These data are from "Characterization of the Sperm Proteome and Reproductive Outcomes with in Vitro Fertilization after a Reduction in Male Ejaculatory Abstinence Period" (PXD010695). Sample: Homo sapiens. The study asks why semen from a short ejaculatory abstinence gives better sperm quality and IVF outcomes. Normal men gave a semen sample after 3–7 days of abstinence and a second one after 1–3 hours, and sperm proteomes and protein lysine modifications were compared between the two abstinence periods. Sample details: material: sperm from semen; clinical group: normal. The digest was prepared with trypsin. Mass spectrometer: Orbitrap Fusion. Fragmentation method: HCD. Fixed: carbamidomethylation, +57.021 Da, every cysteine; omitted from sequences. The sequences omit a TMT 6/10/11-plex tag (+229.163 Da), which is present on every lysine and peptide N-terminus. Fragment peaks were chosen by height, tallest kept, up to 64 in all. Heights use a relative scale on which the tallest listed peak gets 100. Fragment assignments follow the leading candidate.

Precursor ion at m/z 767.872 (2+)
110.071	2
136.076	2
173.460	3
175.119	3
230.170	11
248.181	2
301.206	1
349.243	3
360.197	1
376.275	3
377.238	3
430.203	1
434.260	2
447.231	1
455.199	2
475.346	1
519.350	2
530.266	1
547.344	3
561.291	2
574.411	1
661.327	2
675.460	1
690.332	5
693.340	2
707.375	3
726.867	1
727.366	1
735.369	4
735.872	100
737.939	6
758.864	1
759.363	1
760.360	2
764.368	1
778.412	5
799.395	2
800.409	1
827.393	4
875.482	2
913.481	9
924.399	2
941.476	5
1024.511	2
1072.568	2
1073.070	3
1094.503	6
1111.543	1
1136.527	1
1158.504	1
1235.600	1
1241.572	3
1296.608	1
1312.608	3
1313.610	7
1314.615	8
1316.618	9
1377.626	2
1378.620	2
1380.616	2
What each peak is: {"y1 +R": 175.119, "y3 +QG": 360.197, "y4 +S": 447.231, "y10": 1158.504, "b1 +F": 377.238, "b2 +G": 434.260, "b3 +L": 547.344, "b4 +C": 707.375, "b5 +A": 778.412, "b6 +Y": 941.476, "y4-17": 430.203, "y5-64": 530.266, "y7-64": 764.368, "y8-64": 924.399, "y10-64": 1094.503, "b7-64": 1024.511, "b8-64": 1111.543, "a1": 349.243, "a3": 519.350, "a6": 913.481, "prec-64^2": 735.872, "prec-18^2": 758.864, "prec-17^2": 759.363, "imm Y": 136.076, "cleaved tag": 230.170}
ID: FGLCAYM(+15.99)SQGR
Confidence in the match: 0.90
Theoretical neutral mass: 1533.7271 Da
Intensity explained: 64%
Cleavages seen: 9 of 10
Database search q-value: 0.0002
Organism: Homo sapiens
Precursor neutral mass: 1533.729 Da
Stretches of unproven order: Q9-G10